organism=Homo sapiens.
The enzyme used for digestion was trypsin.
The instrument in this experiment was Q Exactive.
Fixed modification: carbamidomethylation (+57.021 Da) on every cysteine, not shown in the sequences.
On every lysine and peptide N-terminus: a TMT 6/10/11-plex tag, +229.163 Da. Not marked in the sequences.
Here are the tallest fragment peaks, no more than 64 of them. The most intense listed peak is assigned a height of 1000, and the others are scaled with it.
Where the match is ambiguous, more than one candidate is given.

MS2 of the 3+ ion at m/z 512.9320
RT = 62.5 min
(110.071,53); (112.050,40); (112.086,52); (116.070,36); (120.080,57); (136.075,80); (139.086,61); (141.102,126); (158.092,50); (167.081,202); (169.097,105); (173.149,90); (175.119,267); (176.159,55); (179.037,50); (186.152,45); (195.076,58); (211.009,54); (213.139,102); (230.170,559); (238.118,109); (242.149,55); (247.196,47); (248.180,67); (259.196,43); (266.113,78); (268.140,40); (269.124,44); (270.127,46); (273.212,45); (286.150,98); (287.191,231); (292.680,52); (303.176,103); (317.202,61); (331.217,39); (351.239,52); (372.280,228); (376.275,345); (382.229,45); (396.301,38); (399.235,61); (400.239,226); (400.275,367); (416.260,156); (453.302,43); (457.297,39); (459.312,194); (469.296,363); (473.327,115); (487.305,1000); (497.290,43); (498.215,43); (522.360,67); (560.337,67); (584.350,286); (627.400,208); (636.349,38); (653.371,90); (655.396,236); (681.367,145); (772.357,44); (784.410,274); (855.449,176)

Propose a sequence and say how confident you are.
GLSPAMS(+79.97)PALQR - high

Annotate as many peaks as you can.
112.086 = imm(R-NH3); 141.102 = internal PA-CO; 158.092 = y1-NH3; 169.097 = internal PA; 175.119 = y1; 230.170 = intact tag; 242.149 = internal LQ; 259.196 = a1; 286.150 = y2-NH3; 287.191 = b1; 292.680 = y5²⁺; 303.176 = y2; 372.280 = a2; 399.235 = y3-NH3; 400.275 = b2; 416.260 = y3; 459.312 = a3; 469.296 = b3-H2O; 487.305 = b3; 627.400 = a5; 653.371 = y6-H3PO4; 655.396 = b5; 784.410 = y7-H3PO4; 855.449 = b7-H3PO4

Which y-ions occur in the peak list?
y1, y2, y3 and y5.

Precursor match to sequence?
Calculation gives m/z 512.9317, hence an error of +0.5 ppm.

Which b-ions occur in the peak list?
b1, b2, b3 and b5.

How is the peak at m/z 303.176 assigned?
mz=303.176; ion=y2; description=the last 2 residues (QR), charge 1+